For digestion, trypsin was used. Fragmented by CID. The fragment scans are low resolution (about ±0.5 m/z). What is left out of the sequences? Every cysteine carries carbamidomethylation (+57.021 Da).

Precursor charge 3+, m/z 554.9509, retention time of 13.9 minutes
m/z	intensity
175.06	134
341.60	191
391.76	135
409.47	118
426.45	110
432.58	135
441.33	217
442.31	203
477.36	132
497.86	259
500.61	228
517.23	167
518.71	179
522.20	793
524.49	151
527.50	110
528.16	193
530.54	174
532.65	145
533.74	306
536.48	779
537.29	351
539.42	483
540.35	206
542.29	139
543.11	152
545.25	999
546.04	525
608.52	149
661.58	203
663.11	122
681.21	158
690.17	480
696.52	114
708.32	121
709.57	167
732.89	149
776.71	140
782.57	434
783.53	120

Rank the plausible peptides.
1) M[Oxidation]HGGGPQVTPGKPLDR (prob. 98%)

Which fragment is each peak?
175.06 y1
441.33 b9²⁺
518.71 b11²⁺
661.58 y13²⁺
681.21 b7 or y14-H2O²⁺
690.17 y14²⁺
782.57 y7
783.53 y7 isotope